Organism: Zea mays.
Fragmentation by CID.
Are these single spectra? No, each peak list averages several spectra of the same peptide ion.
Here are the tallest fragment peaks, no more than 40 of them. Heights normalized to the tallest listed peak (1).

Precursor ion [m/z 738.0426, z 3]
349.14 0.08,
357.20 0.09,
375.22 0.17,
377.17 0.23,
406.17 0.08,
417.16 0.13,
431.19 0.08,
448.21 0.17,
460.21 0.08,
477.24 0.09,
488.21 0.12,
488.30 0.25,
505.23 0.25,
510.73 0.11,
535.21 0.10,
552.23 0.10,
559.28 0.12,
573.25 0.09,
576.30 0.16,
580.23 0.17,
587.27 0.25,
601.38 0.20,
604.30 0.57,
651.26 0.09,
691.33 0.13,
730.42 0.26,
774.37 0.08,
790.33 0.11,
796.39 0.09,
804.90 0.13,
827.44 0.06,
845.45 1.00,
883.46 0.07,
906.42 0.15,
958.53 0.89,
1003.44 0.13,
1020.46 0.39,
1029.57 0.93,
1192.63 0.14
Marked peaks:
mz,ion
375.22,y3 +EVK
488.30,y4 +L
601.38,y5 +I
730.42,y6 +E
845.45,y7 +D
958.53,y8 +L
1029.57,y9 +A
1192.63,y10 +Y
804.90,y14 2+
377.17,b3 +VNY
448.21,b4 +A
505.23,b5 +G
604.30,b6 +V
691.33,b7 +S
906.42,b9 +TN
1020.46,b10 +N
357.20,y3-H2O
827.44,y7-H2O
796.39,y14-NH3 2+
431.19,b4-NH3
488.21,b5-NH3
587.27,b6-NH3
774.37,b8-H2O
1003.44,b10-NH3
477.24,a5
576.30,a6
349.14,int. NYA
406.17,int. NYAG
417.16,int. STNN
Peptide: VNYAGVSTNNYALDEILEVK [confident, 99%]
Modified residues: none | Formula: C98H154N24O34 | Theoretical neutral mass: 2211.1059 Da | Share of listed intensity explained: 88%